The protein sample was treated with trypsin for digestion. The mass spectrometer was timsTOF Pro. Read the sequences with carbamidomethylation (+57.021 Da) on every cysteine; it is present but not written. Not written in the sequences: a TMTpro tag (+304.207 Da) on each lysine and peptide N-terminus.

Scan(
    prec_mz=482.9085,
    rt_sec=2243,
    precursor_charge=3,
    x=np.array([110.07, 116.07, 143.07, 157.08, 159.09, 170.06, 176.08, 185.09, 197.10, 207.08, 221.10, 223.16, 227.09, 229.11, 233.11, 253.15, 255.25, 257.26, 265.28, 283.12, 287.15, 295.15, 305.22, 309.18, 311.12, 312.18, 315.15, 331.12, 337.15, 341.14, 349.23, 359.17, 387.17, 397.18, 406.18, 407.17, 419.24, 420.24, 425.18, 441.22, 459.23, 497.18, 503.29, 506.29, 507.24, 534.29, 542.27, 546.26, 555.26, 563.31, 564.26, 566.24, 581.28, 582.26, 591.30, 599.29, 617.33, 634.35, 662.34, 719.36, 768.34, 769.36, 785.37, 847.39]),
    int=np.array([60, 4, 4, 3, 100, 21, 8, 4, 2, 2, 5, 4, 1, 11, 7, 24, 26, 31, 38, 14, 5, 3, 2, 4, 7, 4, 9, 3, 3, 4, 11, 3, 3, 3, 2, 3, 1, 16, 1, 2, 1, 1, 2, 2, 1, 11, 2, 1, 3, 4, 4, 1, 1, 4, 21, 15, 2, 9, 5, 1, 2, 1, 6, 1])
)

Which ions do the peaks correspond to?
imm(W) at 159.09 | imm(H) at 110.07 | b3+ at 591.30 | b1+ at 420.24 | y5+ at 599.29 | b2+ at 534.29 | a4+ at 634.35 | y6+ at 785.37 | b4+ at 662.34 | a3+ at 563.31 | y2+ at 312.18 | y5-NH3+ at 582.26 | y2-NH3+ at 295.15 | y3+ at 441.22 | a2+ at 506.29 | y4+ at 542.27 | y6-NH3+ at 768.34 | y5-H2O+ at 581.28

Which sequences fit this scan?
DNGAWGTEHR
Conf.: 0.99
Alternatives: none found

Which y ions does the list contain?
y2, y3, y4, y5 and y6.